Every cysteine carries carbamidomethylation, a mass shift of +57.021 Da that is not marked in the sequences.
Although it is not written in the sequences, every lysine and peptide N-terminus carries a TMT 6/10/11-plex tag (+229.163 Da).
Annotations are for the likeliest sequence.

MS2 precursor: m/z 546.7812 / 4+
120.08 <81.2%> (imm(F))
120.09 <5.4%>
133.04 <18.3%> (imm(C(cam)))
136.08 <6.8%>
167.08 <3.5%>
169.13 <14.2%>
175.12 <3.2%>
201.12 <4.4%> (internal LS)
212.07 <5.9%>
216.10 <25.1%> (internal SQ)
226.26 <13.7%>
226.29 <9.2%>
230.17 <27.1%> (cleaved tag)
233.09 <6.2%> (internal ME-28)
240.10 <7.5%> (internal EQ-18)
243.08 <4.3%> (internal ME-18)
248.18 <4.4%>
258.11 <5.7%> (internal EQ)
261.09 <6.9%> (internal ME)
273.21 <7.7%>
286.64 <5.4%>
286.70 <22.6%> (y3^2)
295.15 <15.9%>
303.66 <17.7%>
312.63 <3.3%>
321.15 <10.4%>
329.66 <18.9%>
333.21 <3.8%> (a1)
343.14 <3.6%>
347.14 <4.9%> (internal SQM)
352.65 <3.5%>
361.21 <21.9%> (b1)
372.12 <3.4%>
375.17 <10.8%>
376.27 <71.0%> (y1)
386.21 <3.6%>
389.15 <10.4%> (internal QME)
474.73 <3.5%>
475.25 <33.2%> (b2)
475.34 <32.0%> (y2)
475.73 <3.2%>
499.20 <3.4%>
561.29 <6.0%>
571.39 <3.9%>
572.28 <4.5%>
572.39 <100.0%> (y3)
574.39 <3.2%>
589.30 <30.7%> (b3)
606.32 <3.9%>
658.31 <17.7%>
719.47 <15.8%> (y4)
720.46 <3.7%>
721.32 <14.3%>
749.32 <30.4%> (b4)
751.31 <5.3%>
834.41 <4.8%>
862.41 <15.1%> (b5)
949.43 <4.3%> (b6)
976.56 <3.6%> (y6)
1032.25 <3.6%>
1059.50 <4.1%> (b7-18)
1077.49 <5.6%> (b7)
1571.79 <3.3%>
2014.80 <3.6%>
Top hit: MNNCLSQMEQFPVK
Confidence: 0.99
Other contenders: n/a
Modifications: only the fixed ones
Elemental formula: C88[13C]8H156N22[15N]2O27S3
Error: +0.6 ppm
Share of listed intensity explained: 70%
Bond coverage: 12 of 13
From protein: E3 ubiquitin-protein ligase TRIP12 (TRIP12, Q14669)
Position in protein: 1222-1235
Order not shown by the fragments: E9-Q10

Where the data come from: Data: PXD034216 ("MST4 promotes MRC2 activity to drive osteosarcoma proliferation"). Sample origin: Homo sapiens. Sample details: strain: SaOS-2; material: osteosarcoma cells; tmt mix: MST4 overexpression and empty vector control, three replicates each. Digestion of the proteins employed trypsin. Instrument used: Orbitrap Fusion. Fragmentation used: HCD.